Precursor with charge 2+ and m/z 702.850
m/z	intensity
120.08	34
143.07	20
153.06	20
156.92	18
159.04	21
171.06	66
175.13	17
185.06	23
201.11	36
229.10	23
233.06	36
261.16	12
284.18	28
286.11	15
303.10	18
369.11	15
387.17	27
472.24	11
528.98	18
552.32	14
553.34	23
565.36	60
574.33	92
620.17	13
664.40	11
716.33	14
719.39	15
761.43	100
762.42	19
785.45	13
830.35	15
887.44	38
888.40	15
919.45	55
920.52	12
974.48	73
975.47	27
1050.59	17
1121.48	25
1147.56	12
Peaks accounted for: 175.13 y1 +R, 303.10 y3 +GA, 565.36 y5 +FD, 664.40 y6 +V, 761.43 y7 +P, 919.45 y9 +GT, 1050.59 y10 +M, 1147.56 y11 +P, 574.33 y11²⁺, 159.04 b2 +TG, 229.10 y2-NH3, 286.11 y3-NH3, 120.08 F immonium, 762.42 y7 iso1, 920.52 y9 iso1
Ranking: {"TGVPMGTPVFDGAR": "99%"}
Modifications: none | Monoisotopic mass: 1403.6867 Da | Explained intensity: 45% | Cleavages seen: 9 of 13 | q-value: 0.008 | From protein: DNA-directed RNA polymerase subunit beta (rpoB, A0ABU5LLR7) | Residues: 1215-1228 | Neutral mass: 1403.685 Da

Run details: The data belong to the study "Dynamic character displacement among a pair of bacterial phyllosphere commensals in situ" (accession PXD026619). The study covers Rhizobium sp. Leaf68 and Sphingomonas sp. Leaf257. Digestion of the proteins employed trypsin. The measurements used Orbitrap Fusion as the mass spectrometer and HCD for fragmentation. Fragment masses are of low resolution, good to about 0.5 m/z.